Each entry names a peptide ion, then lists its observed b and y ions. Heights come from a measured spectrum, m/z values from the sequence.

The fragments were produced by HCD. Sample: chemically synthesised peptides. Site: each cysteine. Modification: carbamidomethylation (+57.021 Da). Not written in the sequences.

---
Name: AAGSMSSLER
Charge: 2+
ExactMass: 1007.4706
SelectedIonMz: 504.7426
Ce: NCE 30
masses: [143.08,175.12,200.10,287.14,304.16,361.68,417.25,504.28,591.31,722.35,809.38,866.40,937.44]
heights: [41,16,13,8,4,6,5,94,74,40,22,100,8]
ion: ["b2","y1","b3","b4","y2","y6++","y3","y4","y5","y6","y7","y8","y9"]

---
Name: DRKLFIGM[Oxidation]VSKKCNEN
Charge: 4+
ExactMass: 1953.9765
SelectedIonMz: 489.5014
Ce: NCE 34
masses: [133.06,200.62,257.16,262.10,272.14,326.51,330.70,376.15,387.24,388.55,400.23,415.75,440.20,489.27,513.31,519.26,527.29,536.18,538.80,582.32,591.77,608.31,646.36,648.31,660.38,664.27,721.84,773.47,790.43,792.37,830.49,879.40,978.47]
heights: [100,2,14,3,7,3,20,1,15,5,32,16,4,62,20,3,15,2,6,4,33,15,3,14,23,5,4,5,2,4,2,4,2]
ion: ["y1","b3++","b4++","y2","b2","b8+++","b5++","y3","b6++","b10+++","b3","b7++","y7++","b8++","b4","y13+++","b13+++","y4","b9++","b10++","y10++","b15+++","b11++","y11++","b5","y5","y12++","b6","b13++","y6","b7","y7","y8"]

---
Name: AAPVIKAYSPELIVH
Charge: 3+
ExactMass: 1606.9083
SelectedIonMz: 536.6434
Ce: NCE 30
masses: [143.08,156.08,240.13,255.15,354.21,368.23,397.72,481.31,578.82,610.36,635.36,684.90,707.41,733.42,794.44,957.50,1028.54,1156.64]
heights: [27,82,7,38,100,15,16,29,20,22,55,22,58,45,16,13,22,5]
ion: ["b2","y1","b3","y2","y6++","y3","y7++","y4","y10++","y5","y11++","y12++","y6","y13++","y7","y8","y9","y10"]

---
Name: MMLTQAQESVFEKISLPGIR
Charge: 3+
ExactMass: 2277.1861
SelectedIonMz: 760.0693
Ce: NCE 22
masses: [175.12,263.09,376.17,442.28,477.22,555.36,580.35,605.28,629.88,642.39,673.40,676.32,737.92,762.37,801.95,804.37,818.91,837.46,901.49,952.02,1008.56,1074.08,1159.68]
heights: [2,67,31,13,15,4,11,11,2,11,25,7,15,2,31,2,4,60,47,100,84,13,2]
ion: ["y1","b2","b3","y4","b4","y5","y10++","b5","y11++","y6","y12++","b6","y13++","b13++","y14++","b7","b14++","y15++","y16++","y17++","y18++","y19++","y10"]

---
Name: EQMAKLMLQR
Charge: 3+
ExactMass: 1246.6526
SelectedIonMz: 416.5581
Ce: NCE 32
masses: [175.12,208.63,258.11,274.15,303.18,394.74,416.26,430.26,473.25,495.78,547.30,660.39,788.48,859.52]
heights: [71,3,4,2,26,17,100,12,7,13,66,69,15,9]
ion: ["y1","y3++","b2","y4++","y2","y6++","y3","y7++","b8++","y8++","y4","y5","y6","y7"]

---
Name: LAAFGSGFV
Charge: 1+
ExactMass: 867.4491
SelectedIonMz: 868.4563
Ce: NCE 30
masses: [185.13,256.17,265.15,322.18,403.23,409.21,460.26,466.23,547.29,604.31,613.30,684.34,751.38]
heights: [51,100,24,13,11,9,11,17,7,20,29,12,10]
ion: ["b2","b3","y2","y3","b4","y4","b5","y5","b6","b7","y6","y7","b8"]

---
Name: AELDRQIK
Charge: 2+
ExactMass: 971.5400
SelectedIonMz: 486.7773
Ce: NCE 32
masses: [147.11,201.09,386.74,451.26,544.36,659.38,713.36,772.47,826.44,901.51]
heights: [36,75,63,35,30,54,71,100,29,20]
ion: ["y1","b2","y6++","y7++","y4","y5","b6","y6","b7","y7"]